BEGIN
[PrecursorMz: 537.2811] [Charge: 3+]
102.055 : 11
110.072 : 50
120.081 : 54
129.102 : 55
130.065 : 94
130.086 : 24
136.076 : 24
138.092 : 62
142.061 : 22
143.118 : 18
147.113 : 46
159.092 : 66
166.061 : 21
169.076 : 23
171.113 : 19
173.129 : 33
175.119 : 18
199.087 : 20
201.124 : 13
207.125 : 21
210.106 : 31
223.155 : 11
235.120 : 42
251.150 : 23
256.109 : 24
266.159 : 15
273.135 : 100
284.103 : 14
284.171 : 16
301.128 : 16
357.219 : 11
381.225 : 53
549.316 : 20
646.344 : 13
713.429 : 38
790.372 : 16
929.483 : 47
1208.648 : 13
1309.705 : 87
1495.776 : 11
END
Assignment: NWTQIRDFPAPHK 99%
PTMs: none
Molecular formula: C74H108N22O19
Calculated mass: 1608.8161 Da
Precursor error: +3.3 ppm
Explained intensity: 55%
Cleavages seen: 7 of 12
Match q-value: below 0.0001
Source protein: Lactate utilization protein B (lutB, O07021)
Protein's organism: Bacillus subtilis
Precursor neutral mass: 1608.821 Da
Matched peaks:
a2 273.135
y11 1309.705
imm(W) 159.092
y1-H2O 129.102
imm(F) 120.081
y3 381.225
imm(H) 110.072
y1 147.113
internal PH 235.120
y1-NH3 130.086
internal PH-CO 207.125
y5 549.316
b2 301.128
y2 284.171
y2-H2O 266.159
b2-NH3 284.103
y10 1208.648
y11-H2O 2+ 646.344
y12 1495.776

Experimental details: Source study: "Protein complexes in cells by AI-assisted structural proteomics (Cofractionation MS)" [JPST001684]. Species: Bacillus subtilis subsp. subtilis str. 168. Sample details: strain: 168. The peptides result from digestion with trypsin. The instrument was Q Exactive.